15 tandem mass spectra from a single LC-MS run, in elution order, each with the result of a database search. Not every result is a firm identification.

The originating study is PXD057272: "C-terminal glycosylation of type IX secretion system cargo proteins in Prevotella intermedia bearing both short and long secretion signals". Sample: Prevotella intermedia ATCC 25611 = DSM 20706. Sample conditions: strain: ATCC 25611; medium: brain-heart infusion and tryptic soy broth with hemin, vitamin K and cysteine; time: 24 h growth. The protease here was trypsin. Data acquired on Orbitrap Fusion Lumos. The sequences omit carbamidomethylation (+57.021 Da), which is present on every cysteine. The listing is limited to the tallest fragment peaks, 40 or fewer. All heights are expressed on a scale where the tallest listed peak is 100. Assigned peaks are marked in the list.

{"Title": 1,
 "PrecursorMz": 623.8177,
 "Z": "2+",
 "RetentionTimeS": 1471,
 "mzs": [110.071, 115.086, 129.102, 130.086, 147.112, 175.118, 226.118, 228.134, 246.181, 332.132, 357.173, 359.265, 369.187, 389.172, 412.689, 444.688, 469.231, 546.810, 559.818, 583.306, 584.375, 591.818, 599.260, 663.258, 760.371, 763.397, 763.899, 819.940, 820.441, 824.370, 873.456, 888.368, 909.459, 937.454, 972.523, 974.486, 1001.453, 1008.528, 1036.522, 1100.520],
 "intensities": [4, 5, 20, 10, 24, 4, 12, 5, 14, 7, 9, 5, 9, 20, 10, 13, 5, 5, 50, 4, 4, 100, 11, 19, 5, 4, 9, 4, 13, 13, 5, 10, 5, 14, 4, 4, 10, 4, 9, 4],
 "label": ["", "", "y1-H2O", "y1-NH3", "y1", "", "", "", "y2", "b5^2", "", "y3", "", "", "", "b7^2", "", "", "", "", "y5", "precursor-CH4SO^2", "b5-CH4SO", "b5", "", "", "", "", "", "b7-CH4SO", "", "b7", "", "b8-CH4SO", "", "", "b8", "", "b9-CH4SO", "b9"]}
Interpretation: (ac)-RADM(ox)MPQLVK
How sure: doubtful, 15%
Also possible: (ac)-RADMM(ox)PQLVK [doubtful, 10%]; anything else [leaning, 75%]
Measured neutral mass: 1245.621 Da

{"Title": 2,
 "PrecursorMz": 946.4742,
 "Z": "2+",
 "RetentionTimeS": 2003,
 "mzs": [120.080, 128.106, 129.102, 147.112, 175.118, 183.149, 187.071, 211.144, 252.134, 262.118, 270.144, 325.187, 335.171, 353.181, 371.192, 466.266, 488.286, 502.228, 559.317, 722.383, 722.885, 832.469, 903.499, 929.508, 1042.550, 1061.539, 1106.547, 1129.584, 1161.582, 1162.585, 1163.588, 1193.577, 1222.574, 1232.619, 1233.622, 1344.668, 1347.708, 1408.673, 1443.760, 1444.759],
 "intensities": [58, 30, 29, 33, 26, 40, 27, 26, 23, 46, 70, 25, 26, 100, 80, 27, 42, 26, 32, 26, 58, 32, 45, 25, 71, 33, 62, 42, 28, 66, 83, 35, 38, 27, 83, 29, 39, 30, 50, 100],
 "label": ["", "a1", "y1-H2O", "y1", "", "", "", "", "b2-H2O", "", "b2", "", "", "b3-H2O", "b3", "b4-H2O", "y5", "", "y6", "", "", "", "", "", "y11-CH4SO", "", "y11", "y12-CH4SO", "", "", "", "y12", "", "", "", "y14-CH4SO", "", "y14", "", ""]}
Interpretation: (ac)-INTISQSPTM(ox)TTAGQGVK
How sure: doubtful, 35%
Also possible: anything else [leaning, 65%]
Measured neutral mass: 1890.934 Da

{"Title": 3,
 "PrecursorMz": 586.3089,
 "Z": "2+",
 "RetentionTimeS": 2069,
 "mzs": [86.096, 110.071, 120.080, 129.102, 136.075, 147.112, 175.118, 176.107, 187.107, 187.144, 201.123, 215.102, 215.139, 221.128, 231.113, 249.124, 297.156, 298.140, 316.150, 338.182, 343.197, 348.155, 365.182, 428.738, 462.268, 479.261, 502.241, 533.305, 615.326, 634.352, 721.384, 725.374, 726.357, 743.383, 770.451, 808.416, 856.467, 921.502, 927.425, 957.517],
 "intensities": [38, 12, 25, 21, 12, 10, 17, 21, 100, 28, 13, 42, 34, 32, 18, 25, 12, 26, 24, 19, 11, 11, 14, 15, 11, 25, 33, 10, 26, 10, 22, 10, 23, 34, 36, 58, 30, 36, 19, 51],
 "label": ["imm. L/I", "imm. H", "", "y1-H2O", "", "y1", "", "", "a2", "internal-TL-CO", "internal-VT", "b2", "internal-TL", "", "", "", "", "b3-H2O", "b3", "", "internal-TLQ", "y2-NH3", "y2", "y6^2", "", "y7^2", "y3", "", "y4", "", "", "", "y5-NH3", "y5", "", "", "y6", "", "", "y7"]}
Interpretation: DVTLQLHW(diox)K
How sure: fairly confident, 90%
Modified residues: dioxidation on W8
Calculated monoisotopic mass: 1170.6033 Da
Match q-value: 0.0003
Measured neutral mass: 1170.603 Da

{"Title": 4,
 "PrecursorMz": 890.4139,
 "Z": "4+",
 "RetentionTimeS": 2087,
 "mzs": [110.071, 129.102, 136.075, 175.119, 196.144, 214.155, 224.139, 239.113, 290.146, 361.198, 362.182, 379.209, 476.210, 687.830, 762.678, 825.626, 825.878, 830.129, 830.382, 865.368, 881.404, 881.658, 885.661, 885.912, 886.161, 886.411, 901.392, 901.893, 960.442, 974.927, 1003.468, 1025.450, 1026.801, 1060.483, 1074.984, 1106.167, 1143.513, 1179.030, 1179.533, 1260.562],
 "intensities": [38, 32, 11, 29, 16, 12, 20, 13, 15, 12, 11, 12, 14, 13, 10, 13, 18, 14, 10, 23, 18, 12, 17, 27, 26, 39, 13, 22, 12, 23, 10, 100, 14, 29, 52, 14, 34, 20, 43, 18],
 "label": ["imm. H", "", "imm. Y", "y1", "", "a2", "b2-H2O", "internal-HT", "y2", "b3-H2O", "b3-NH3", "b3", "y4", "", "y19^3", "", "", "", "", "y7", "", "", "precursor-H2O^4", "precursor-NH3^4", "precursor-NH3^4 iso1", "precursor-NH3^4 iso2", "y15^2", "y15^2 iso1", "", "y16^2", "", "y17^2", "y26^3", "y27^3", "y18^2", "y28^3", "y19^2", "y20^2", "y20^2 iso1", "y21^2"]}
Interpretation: QLHTAETEKYAHVTFFFNGGREEPYEGEDR as its M+1 isotope
How sure: fairly confident, 90%
Modified residues: none
Calculated monoisotopic mass: 3556.6284 Da
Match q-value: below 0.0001
Measured neutral mass: 3557.626 Da (M+1 peak)

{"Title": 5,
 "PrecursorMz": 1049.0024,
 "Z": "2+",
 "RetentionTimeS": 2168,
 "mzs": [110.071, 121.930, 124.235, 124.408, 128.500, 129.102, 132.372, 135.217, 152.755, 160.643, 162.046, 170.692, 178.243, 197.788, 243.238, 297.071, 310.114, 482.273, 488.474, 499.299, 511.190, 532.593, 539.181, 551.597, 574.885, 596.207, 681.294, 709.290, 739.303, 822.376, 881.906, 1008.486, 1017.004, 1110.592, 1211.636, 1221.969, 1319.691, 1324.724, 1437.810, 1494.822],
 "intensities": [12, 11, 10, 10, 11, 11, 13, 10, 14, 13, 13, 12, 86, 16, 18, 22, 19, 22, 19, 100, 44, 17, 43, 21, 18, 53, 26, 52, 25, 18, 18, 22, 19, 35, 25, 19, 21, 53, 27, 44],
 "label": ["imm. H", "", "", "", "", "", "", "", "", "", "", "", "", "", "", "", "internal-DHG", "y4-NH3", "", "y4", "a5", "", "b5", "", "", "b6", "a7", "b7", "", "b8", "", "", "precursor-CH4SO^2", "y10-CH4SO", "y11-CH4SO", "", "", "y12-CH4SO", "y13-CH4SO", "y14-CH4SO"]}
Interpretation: GNDDHGILTANEM(ox)TIPLNR
How sure: leaning, 80%
Also possible: anything else [doubtful, 20%]
Measured neutral mass: 2095.990 Da

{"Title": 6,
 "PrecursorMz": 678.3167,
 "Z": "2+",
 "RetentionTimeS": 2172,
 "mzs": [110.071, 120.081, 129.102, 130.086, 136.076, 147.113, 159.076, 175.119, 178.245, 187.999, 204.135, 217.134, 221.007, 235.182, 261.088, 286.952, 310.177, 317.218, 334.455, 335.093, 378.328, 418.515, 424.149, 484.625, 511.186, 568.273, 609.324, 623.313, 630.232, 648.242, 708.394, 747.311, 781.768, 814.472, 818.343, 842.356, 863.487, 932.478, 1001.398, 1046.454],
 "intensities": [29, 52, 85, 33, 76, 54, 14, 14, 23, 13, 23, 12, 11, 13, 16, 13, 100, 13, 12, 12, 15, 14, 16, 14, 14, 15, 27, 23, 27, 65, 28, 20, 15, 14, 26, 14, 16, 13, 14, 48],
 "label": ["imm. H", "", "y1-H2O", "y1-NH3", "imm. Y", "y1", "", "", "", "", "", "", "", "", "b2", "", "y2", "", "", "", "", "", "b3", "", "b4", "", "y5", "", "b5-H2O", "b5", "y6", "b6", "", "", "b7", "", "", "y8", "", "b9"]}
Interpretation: YD(-h2o)YSHVAIDYK
How sure: fairly confident, 85%
Also possible: anything else [doubtful, 15%]
Modified residues: dehydration on D2
Calculated monoisotopic mass: 1354.6194 Da
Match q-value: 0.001
Measured neutral mass: 1354.619 Da

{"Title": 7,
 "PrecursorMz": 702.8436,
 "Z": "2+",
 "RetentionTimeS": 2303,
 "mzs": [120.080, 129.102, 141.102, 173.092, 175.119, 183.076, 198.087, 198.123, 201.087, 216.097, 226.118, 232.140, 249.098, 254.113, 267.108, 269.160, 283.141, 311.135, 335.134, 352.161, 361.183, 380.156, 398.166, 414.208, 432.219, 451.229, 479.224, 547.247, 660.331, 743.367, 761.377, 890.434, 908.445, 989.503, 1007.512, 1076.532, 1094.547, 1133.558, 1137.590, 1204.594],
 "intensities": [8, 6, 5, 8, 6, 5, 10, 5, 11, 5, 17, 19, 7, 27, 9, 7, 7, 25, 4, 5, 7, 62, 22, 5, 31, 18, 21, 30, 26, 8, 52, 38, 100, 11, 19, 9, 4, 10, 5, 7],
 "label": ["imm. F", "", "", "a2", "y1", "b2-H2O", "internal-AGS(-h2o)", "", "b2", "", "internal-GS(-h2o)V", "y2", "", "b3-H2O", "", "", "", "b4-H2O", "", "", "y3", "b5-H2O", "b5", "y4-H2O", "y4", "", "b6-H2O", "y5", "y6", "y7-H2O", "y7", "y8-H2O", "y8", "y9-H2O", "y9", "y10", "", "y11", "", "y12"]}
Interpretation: EAAGS(-h2o)VFTLDAEGR
How sure: fairly confident, 85%
Also possible: anything else [doubtful, 15%]
Modified residues: dehydration on S5
Calculated monoisotopic mass: 1403.6681 Da
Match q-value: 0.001
Measured neutral mass: 1403.673 Da

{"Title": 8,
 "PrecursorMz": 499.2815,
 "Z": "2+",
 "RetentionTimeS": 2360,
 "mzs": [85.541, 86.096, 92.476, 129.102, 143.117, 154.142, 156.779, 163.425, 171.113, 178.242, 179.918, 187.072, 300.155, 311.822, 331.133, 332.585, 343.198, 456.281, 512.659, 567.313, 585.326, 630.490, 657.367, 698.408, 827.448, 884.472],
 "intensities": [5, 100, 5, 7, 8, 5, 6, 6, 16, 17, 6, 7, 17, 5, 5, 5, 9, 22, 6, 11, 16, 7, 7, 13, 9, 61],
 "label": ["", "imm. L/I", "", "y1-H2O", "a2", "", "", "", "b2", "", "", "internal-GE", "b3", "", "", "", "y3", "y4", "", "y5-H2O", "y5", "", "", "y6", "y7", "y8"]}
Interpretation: IGELEID(-h2o)VK
How sure: fairly confident, 85%
Also possible: anything else [doubtful, 15%]
Modified residues: dehydration on D7
Calculated monoisotopic mass: 996.5492 Da
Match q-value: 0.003
Measured neutral mass: 996.548 Da

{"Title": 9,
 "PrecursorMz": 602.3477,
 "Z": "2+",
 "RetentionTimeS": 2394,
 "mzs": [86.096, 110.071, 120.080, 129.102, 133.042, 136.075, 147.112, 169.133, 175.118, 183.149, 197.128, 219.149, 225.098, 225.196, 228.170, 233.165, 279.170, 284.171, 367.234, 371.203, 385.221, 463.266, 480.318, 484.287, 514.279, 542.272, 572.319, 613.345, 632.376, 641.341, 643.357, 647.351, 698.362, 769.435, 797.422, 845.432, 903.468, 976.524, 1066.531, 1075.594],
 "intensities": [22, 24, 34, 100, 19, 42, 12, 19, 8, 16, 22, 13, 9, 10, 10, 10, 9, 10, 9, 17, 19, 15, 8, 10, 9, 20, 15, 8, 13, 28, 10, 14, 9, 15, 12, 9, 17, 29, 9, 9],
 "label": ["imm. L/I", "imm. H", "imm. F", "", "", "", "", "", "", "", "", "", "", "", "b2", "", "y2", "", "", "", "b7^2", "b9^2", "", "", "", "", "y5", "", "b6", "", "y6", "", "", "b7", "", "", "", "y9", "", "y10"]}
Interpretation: KVSFVAHVGFL
How sure: confident, 99%
Modified residues: none
Calculated monoisotopic mass: 1202.6812 Da
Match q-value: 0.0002
Measured neutral mass: 1202.681 Da

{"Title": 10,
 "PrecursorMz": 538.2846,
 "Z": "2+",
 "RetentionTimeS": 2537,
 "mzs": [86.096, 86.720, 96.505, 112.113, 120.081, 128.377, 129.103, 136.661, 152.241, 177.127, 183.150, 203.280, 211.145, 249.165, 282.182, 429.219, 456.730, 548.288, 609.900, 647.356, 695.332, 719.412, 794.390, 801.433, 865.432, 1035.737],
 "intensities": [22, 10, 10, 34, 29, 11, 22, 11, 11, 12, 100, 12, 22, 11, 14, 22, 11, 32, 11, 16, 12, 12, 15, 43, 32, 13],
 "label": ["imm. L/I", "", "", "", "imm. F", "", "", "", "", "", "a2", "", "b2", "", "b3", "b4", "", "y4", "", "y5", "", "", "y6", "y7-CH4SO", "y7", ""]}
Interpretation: (+26)-ALAM(ox)VPFER
How sure: fairly confident, 85%
Also possible: anything else [doubtful, 15%]
Modified residues: an acetaldehyde adduct on the N-terminus and oxidation on M4
Calculated monoisotopic mass: 1074.5532 Da
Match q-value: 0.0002
Measured neutral mass: 1074.555 Da

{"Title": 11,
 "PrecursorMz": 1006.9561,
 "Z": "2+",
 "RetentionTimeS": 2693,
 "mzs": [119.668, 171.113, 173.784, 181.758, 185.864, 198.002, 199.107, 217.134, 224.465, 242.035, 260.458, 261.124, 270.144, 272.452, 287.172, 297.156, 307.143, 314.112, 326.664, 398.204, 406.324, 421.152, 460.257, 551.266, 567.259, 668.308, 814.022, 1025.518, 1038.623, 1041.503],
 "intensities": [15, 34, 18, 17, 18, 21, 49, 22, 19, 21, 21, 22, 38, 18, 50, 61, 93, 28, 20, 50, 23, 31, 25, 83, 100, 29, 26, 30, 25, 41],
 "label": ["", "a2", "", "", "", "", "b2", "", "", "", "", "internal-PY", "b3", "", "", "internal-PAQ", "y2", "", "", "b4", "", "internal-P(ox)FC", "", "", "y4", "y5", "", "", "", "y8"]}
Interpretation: TPAQWGTDDPYLTP(ox)FCK
How sure: doubtful, 35%
Also possible: anything else [leaning, 65%]
Measured neutral mass: 2011.898 Da

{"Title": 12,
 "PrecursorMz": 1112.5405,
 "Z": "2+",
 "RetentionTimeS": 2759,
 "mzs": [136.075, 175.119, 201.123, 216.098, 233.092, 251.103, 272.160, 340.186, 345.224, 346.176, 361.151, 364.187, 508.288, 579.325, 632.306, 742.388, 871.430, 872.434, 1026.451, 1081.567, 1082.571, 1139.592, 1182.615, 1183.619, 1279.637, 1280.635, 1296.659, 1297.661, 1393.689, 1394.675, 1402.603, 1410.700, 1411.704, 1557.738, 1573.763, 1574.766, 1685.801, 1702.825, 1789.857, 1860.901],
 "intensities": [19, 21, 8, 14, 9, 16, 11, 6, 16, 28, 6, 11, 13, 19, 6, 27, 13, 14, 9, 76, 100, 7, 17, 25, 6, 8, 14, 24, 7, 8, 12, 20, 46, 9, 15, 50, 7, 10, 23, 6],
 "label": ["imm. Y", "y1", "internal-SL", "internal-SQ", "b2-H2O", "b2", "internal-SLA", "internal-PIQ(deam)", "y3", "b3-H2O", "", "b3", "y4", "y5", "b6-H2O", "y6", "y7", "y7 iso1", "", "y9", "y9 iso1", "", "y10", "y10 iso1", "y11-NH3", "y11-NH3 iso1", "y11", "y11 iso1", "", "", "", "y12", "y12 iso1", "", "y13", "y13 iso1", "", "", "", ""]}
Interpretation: YSLASQYNNTPIQ(deam)YAYGLR as its M+1 isotope
How sure: fairly confident, 90%
Modified residues: deamidation on Q13
Calculated monoisotopic mass: 2222.0644 Da
Measured neutral mass: 2223.066 Da (M+1 peak)

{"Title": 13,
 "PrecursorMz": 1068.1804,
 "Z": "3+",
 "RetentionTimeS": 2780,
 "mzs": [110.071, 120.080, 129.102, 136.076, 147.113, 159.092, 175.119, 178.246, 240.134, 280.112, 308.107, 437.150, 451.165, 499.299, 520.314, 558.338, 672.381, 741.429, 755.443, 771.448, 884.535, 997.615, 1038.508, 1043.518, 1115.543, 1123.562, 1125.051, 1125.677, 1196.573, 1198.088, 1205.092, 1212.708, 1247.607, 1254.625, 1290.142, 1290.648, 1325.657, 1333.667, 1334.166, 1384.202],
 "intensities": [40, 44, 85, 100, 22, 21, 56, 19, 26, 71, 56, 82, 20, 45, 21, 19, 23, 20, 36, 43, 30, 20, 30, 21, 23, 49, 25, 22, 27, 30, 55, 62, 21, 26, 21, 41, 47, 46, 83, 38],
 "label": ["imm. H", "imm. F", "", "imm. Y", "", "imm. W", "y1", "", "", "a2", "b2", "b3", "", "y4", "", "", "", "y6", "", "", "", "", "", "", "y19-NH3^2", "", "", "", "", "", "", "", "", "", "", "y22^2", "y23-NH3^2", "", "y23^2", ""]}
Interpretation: CFEVSAVYGLGW(ox)GHVFNHRDNLEPINR
How sure: doubtful, 25%
Also possible: anything else [leaning, 75%]
Measured neutral mass: 3201.519 Da

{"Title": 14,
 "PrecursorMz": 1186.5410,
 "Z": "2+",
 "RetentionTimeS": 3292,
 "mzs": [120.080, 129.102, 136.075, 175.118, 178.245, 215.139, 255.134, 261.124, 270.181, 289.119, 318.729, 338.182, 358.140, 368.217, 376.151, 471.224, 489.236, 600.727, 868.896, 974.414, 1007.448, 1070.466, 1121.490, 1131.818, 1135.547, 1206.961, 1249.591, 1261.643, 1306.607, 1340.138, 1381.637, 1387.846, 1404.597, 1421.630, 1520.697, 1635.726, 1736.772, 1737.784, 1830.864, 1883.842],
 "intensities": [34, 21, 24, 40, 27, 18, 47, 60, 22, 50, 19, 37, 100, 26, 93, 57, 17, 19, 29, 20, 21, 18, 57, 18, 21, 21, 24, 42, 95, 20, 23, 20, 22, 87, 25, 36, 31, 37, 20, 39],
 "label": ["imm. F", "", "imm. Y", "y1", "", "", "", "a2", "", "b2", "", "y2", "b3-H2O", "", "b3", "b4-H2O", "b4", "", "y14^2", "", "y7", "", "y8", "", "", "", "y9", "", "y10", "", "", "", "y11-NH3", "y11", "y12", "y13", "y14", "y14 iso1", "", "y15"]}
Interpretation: (+26)-DFSLFTDVDGKNFTYEEYR
How sure: fairly confident, 85%
Also possible: anything else [doubtful, 15%]
Modified residues: an acetaldehyde adduct on the N-terminus
Calculated monoisotopic mass: 2371.0645 Da
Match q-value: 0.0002
Measured neutral mass: 2371.067 Da

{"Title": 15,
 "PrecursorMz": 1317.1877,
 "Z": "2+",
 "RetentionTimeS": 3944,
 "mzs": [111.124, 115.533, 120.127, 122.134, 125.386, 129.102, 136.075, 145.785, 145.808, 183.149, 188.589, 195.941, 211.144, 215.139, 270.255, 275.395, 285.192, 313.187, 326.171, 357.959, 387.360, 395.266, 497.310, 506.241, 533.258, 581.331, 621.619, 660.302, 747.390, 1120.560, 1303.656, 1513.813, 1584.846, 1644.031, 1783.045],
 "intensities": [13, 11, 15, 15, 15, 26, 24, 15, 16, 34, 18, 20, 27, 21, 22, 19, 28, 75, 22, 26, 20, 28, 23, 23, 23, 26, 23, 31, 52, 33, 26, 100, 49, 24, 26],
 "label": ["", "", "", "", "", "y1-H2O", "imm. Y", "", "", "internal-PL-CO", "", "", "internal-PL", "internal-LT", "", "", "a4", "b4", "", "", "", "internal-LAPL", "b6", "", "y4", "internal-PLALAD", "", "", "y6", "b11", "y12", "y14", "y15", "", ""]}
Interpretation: AGIAIAEM(ox)YLAPLALADSVLTE(me)NEK
How sure: doubtful, 20%
Also possible: AGIAIAEM(ox)YLAPLALADSVLTENE(me)K [doubtful, 20%]; anything else [tentative, 60%]
Measured neutral mass: 2632.361 Da